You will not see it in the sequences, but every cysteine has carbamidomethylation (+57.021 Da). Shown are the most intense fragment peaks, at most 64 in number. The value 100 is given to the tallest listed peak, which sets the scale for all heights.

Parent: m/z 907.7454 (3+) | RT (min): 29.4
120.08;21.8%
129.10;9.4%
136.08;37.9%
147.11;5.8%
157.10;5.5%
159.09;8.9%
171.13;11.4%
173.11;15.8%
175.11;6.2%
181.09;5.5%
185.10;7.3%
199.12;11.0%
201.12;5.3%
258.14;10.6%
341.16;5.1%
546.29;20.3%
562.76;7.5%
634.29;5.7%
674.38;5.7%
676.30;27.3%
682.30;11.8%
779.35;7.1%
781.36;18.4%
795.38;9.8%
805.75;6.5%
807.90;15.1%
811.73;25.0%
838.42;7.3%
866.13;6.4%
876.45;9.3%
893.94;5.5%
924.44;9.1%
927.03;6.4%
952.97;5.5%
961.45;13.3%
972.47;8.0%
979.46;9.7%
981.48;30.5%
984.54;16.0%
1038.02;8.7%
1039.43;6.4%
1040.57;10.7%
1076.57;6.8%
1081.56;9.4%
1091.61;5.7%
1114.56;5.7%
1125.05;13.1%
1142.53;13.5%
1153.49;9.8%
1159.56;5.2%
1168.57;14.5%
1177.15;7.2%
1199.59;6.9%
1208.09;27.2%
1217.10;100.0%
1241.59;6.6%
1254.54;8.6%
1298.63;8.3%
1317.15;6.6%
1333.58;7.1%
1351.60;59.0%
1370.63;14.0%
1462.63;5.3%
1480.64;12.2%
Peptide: HQPQE(me)FPTYVEPTNDEICEAFR
Probability correct: 85%
Mods: methylation on E5
Formula: C120H173N31O40S
Precursor error: -1.2 ppm
Explained intensity: 36%
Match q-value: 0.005
Residues the ladder does not order: H1-E5, P7-T8, N14-E16, C18-R22
Ions assigned: y5 at 682.30, y6 at 795.38, y9 at 1153.49, y10 at 1254.54, y11 at 1351.60, y11 2+ at 676.30, y12 at 1480.64, b5 at 634.29, b6 at 781.36, b8 at 979.46, b9 at 1142.53, b10 at 1241.59, b11 at 1370.63, y11-H2O at 1333.58, y12-H2O at 1462.63, b8-H2O at 961.45, b9-H2O 2+ at 562.76, Imm-F at 120.08, Imm-Y at 136.08

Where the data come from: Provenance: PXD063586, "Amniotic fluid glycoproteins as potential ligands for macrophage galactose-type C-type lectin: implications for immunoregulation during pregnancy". Source species: Homo sapiens. Enzymatic digestion was performed using trypsin. The instrument used was Orbitrap Exploris 480.